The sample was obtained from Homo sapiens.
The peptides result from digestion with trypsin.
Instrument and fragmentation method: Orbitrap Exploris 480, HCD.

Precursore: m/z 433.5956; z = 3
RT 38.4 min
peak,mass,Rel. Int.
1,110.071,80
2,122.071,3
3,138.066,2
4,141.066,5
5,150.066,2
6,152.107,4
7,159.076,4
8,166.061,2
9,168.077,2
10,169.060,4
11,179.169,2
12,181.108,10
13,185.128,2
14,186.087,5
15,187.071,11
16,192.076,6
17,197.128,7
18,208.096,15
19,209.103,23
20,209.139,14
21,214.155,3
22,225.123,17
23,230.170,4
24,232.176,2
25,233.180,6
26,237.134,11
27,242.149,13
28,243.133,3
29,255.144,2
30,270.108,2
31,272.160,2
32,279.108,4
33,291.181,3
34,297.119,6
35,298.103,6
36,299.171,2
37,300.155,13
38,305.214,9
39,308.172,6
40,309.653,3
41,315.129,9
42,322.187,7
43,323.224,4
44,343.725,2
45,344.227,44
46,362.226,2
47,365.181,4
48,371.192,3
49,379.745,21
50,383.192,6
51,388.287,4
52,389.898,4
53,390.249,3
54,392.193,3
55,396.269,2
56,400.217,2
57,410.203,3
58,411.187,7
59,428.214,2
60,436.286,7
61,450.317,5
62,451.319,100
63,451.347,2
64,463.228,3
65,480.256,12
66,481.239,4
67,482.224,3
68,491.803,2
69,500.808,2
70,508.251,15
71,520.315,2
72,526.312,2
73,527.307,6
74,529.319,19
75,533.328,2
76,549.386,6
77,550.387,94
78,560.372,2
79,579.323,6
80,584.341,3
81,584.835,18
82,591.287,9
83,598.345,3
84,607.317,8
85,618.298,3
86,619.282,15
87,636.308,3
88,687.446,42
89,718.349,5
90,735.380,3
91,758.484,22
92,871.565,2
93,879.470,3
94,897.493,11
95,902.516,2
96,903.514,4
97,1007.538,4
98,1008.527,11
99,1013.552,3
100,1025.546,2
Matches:
1. LQGEIAHVK[+304.2071], 99%
PTMs: a TMTpro tag on K9; Calculated mass: 1297.7679 Da; Matched intensity: 70%; Protein: Keratin, type II cytoskeletal 2 epidermal (KRT2, P35908); Organism: Homo sapiens; Residues whose order the peaks leave open: L1-Q2
Fragment annotation:
451.32 → y1
550.39 → y2
110.07 → immonium H
344.23 → y3++
687.45 → y3
209.10 → internal AH
758.48 → y4
379.75 → y4++
529.32 → y7++
584.84 → y8-NH3++
225.12 → b2-NH3
209.14 → internal HV-CO
242.15 → b2
300.16 → internal GEI
187.07 → internal GE
237.13 → internal HV
181.11 → internal AH-CO
305.21 → intact tag
315.13 → internal QGE
322.19 → internal IAH
411.19 → b4-NH3
436.29 → y5++
297.12 → internal QGE-H2O
308.17 → internal AHV
186.09 → internal QG
169.06 → internal GE-H2O
159.08 → internal GE-CO
371.19 → internal GEIA
410.20 → b4-H2O
214.16 → a2
243.13 → internal EI
584.34 → y8-H2O++
500.81 → y6++
299.17 → b3
185.13 → internal IA
491.80 → y6-H2O++
871.57 → y5
520.32 → y7-H2O++
428.21 → b4
400.22 → a4